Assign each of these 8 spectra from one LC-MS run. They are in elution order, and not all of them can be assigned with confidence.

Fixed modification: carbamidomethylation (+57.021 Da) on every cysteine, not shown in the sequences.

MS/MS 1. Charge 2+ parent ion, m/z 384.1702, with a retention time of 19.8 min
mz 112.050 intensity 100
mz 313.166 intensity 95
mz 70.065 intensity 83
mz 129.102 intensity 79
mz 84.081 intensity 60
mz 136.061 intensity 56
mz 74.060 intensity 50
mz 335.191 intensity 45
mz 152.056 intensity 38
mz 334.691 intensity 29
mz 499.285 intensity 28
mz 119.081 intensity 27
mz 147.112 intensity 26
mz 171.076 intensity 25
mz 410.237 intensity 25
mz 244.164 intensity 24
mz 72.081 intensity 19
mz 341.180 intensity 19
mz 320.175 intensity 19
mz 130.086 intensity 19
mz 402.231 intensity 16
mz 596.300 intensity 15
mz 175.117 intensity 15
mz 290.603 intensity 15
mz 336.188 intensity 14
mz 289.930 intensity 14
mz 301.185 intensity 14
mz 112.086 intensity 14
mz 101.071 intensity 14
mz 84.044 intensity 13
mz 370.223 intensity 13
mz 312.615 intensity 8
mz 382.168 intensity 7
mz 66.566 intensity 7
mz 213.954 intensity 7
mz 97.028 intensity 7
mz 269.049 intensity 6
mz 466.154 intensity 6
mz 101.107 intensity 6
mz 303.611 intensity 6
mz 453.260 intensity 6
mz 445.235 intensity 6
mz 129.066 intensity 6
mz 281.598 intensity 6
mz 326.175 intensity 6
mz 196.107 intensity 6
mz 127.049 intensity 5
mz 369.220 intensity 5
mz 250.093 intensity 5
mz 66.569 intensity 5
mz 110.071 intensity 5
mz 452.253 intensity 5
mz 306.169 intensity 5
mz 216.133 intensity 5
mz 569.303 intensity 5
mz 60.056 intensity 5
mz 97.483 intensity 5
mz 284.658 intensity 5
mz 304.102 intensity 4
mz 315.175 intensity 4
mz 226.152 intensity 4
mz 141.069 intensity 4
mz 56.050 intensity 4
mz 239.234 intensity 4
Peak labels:
ion	m/z
y1	147.112
y2	244.164
y3	301.185
y4	402.231
y5	499.285
b2	269.049
y1-H2O	129.102
y1-NH3	130.086
y2-H2O	226.152
y6-H3PO4++	284.658
b2-H3PO4	171.076
a1	74.060
Imm-P	70.065
Imm-K-NH3	84.081
Imm-K	101.107
Interpretation: TS[Phospho]PTGPK
Assignment confidence: 95%
Next best: T[Phospho]SPTGPK (5%)
Mass error: -0.5 ppm
Backbone bonds with an ion: 5 of 6

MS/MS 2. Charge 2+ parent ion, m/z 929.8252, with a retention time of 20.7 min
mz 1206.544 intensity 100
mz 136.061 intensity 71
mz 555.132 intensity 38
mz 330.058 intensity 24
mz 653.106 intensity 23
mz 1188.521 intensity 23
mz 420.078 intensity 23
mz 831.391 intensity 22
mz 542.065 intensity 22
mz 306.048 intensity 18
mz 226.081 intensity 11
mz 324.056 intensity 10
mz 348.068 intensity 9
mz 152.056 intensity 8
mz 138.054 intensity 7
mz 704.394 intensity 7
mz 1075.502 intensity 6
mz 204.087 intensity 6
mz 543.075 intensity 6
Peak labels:
ion	m/z
b4	555.132
y10-H3PO4	1206.544
Interpretation: ET[Phospho]EDLDYGET[Phospho]DFHK
Assignment confidence: 55%
Next best: something unlisted (45%)

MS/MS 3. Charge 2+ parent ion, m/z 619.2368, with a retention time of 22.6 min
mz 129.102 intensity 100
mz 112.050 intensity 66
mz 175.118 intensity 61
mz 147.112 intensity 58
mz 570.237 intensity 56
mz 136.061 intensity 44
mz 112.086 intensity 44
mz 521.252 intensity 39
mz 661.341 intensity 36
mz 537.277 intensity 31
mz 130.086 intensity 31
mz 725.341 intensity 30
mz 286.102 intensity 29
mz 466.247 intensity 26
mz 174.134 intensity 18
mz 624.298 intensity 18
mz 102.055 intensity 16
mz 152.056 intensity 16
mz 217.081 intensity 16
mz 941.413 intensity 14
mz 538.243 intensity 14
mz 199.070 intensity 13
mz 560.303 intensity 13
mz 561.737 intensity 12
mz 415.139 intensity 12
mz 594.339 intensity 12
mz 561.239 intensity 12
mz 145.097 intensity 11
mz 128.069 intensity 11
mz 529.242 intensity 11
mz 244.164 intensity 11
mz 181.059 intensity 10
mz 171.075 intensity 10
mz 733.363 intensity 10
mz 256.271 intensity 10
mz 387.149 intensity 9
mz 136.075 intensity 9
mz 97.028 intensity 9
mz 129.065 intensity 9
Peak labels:
ion	m/z
y1	147.112
y5	537.277
y6	624.298
y7	725.341
y9	941.413
y1-H2O	129.102
y1-NH3	130.086
y6-CH4SO	560.303
b2-H3PO4	199.070
b3-H3PO4	286.102
b4-H3PO4	415.139
precursor-H3PO4++	570.237
Imm-E	102.055
Interpretation: S[Phospho]ESETSTM[Oxidation]AAK
Assignment confidence: 80%
Next best: SES[Phospho]ETSTM[Oxidation]AAK (15%)

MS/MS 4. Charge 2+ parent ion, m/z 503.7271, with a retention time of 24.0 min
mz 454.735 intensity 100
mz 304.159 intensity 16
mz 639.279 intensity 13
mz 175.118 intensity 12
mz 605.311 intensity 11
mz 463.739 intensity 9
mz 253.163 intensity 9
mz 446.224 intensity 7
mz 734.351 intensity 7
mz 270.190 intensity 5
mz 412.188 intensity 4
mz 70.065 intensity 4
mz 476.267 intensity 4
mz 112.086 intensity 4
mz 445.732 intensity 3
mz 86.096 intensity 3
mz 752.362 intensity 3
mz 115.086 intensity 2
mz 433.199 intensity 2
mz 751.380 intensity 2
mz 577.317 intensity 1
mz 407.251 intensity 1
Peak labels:
ion	m/z
y1	175.118
y2	304.159
y3	433.199
b2	270.190
b3	407.251
y5-H3PO4	639.279
b2-NH3	253.163
b4-H3PO4	476.267
b5-H3PO4	605.311
b6-H3PO4	734.351
precursor-H3PO4++	454.735
Imm-L/I	86.096
Imm-R-NH3	112.086
Interpretation: IRHS[Phospho]EER
Assignment confidence: 99%
Mass error: +0.3 ppm
Backbone bonds with an ion: 5 of 6
Organism: Rattus norvegicus

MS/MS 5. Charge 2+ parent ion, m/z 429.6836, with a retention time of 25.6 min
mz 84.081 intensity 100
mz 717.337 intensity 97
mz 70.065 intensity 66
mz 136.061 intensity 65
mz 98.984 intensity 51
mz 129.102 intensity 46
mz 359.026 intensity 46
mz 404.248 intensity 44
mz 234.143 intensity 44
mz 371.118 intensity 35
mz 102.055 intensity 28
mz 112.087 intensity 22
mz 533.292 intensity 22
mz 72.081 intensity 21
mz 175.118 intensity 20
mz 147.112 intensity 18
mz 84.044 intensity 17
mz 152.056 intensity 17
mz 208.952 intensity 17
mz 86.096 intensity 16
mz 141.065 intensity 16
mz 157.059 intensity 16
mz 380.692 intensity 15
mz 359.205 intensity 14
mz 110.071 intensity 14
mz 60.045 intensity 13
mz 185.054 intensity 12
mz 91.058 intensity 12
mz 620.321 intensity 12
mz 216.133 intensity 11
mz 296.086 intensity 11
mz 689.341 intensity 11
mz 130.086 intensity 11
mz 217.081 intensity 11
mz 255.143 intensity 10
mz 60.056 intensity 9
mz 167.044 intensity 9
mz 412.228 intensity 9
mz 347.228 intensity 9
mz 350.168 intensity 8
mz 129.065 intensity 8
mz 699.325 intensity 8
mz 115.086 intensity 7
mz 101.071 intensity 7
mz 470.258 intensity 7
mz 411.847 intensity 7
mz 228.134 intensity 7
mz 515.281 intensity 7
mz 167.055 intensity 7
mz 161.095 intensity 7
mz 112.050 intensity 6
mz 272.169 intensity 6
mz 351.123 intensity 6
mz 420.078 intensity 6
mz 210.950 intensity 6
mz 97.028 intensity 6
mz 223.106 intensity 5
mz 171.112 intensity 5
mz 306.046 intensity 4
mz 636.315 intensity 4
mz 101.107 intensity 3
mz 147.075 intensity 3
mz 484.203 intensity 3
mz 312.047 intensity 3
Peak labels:
ion	m/z
y1	147.112
y2	234.143
y3	347.228
y4	404.248
y5	533.292
y6	620.321
y1-H2O	129.102
y1-NH3	130.086
y2-H2O	216.133
y5-H2O	515.281
y7-H3PO4	689.341
b2-H3PO4	141.065
precursor-H3PO4++	380.692
Imm-S	60.045
Imm-E-H2O	84.044
Imm-K-NH3	84.081
Imm-L/I	86.096
Imm-K	101.107
Imm-E	102.055
Interpretation: AS[Phospho]SEGLSK
Assignment confidence: 99%
Mass error: -0.6 ppm
Backbone bonds with an ion: 6 of 7
Organism: Rattus norvegicus

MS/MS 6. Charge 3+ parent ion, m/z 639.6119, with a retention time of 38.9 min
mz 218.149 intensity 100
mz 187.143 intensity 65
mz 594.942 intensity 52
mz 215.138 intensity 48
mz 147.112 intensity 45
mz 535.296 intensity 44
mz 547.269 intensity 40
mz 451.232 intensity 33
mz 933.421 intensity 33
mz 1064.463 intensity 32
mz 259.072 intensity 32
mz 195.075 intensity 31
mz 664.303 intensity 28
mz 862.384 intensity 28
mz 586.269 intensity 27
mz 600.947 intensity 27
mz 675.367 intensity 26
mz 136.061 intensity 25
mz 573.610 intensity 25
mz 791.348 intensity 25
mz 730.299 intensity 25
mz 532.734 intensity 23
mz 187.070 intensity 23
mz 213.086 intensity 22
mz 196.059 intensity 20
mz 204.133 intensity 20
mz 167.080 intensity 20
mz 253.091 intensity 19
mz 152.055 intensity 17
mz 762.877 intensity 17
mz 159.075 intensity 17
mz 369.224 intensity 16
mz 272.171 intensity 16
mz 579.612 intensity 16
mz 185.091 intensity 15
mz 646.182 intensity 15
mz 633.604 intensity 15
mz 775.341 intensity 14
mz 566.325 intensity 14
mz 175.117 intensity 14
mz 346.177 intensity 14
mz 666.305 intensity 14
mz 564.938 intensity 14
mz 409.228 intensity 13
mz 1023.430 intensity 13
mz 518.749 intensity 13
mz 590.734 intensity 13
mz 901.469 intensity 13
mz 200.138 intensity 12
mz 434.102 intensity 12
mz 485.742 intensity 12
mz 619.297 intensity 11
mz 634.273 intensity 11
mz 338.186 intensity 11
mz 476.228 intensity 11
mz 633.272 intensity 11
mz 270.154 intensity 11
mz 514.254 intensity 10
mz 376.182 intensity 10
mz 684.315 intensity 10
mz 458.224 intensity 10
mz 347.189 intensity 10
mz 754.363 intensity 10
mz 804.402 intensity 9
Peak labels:
ion	m/z
y1	147.112
y2	218.149
y3	347.189
y4	476.228
y5	547.269
y6	675.367
y6++	338.186
y7	804.402
y8	901.469
y8++	451.232
y2-H2O	200.138
y4-H2O	458.224
y9-H3PO4++	485.742
b2-CH4SO	213.086
b2-H2O	259.072
b6-CH4SO	684.315
b6-H2O	730.299
precursor-H2O+++	633.604
Interpretation: EM[Oxidation]EDKVTS[Phospho]PEKAEEAK
Assignment confidence: 98%
Mass error: +0.9 ppm
Backbone bonds with an ion: 8 of 15
Likely also present: TLMAAGDKDGDGK (2+, m/z 639.80): y2 204.133, b2 215.138, b3 346.177, y4 376.182, y6 619.297, y8 791.348, y9 862.384, y10 933.421, y11 1064.463

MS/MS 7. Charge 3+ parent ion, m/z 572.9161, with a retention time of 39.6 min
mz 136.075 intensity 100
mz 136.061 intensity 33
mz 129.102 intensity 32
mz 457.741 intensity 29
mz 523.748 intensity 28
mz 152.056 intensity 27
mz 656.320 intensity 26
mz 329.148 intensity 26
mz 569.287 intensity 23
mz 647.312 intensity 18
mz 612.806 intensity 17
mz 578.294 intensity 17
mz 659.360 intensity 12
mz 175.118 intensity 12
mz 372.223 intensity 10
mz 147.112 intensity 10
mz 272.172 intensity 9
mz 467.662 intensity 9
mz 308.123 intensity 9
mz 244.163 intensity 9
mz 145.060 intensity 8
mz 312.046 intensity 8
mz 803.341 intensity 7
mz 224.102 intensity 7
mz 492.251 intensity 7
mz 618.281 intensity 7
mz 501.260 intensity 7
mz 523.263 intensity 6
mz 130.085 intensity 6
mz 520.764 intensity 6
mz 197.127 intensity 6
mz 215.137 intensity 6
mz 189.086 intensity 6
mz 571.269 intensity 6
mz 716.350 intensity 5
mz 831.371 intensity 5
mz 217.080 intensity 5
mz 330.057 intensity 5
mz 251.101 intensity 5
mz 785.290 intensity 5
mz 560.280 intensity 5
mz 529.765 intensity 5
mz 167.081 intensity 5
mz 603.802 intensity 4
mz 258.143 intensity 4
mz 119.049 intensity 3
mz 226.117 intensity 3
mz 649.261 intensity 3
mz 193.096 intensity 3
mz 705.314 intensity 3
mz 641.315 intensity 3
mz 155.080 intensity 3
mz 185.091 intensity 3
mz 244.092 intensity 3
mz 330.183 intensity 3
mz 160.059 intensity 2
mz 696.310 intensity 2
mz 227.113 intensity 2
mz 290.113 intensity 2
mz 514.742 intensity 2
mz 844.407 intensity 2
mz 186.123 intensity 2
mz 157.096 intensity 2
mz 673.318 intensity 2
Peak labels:
ion	m/z
y1	175.118
y6	659.360
y6++	330.183
y9++	457.741
y12++	618.281
y14++	705.314
b2	145.060
b3	308.123
y10-H3PO4++	492.251
y11-H3PO4++	520.764
y12-H3PO4++	569.287
y13-H3PO4++	612.806
y14-H3PO4++	656.320
y14-H2O++	696.310
b3-H2O	290.113
internal PG	155.080
internal SP-CO	157.096
internal SP-H2O	167.081
internal SP	185.091
internal YS	251.101
internal SSPG	329.148
Imm-Y	136.075
Interpretation: SGYSSPGS[Phospho]PGTPGSRSR
Assignment confidence: 90%
Next best: SGYSS[Phospho]PGSPGTPGSRSR (10%)
Mass error: +0.0 ppm
Backbone bonds with an ion: 6 of 16

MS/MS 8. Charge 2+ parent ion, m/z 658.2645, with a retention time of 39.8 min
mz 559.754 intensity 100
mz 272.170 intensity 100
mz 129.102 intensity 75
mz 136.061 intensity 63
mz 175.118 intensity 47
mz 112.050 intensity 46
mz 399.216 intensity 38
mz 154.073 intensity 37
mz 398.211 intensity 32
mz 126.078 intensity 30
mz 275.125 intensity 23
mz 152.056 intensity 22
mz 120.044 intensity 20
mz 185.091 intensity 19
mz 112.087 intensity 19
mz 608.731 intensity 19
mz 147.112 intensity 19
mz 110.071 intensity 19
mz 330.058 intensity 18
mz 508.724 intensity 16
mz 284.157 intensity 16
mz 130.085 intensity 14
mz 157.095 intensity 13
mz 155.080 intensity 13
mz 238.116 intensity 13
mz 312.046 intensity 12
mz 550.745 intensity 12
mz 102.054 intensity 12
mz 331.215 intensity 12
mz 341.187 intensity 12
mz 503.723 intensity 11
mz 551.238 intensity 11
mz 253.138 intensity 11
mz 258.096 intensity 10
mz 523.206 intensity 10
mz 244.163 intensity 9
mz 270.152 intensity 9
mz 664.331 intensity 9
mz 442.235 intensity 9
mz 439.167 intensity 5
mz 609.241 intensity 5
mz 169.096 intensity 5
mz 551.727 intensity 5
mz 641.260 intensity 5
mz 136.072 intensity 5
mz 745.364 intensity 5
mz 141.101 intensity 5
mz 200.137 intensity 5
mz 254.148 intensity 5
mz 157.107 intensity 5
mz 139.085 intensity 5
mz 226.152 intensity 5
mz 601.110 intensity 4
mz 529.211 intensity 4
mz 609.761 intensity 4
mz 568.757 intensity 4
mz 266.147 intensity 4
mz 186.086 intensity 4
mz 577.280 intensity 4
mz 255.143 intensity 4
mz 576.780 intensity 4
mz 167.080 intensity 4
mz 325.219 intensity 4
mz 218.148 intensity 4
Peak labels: no ion series assigned
Interpretation: unassigned

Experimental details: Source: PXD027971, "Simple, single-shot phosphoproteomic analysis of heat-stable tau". Species in the dataset: Macaca mulatta and Rattus norvegicus. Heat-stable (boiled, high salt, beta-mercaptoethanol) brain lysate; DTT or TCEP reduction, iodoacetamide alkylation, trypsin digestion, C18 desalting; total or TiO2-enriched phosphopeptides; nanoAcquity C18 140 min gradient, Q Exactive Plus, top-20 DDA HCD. Protease used: trypsin.